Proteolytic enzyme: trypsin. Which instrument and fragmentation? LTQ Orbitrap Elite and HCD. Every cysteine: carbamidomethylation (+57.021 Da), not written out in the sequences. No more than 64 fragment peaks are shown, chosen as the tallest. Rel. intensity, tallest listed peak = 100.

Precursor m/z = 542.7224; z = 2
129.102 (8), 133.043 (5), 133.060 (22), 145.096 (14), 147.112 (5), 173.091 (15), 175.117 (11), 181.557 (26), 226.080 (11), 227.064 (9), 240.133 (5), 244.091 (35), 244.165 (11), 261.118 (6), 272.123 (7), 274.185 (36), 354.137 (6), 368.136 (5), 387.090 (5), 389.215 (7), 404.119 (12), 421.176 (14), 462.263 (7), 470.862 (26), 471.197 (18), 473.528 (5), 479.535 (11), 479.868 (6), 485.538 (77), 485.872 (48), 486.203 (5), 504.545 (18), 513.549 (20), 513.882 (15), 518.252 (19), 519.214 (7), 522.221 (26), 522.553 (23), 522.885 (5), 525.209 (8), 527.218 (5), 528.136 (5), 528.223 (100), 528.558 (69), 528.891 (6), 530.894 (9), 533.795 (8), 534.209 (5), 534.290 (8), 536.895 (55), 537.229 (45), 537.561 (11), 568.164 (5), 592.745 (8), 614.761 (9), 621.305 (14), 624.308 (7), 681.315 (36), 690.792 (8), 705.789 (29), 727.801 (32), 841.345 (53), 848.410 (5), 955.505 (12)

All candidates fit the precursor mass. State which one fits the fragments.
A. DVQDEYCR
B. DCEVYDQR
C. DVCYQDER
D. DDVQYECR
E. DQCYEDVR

DQCYEDVR, option E. Matched b and y ions per candidate: 1 for A, 1 for B, 1 for C, 1 for D and 9 for E.

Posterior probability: 99%
Marked peaks:
* 175.12 = y1 +R
* 274.19 = y2 +V
* 389.22 = y3 +D
* 518.25 = y4 +E
* 681.32 = y5 +Y
* 841.35 = y6 +C
* 421.18 = y6++
* 244.09 = b2 +DQ
* 404.12 = b3 +C
* 226.08 = b2-H2O
* 227.06 = b2-NH3
* 387.09 = b3-NH3
* 534.21 = precursor-NH3++
* 568.16 = internal CYED
* 133.04 = Imm-C(cam)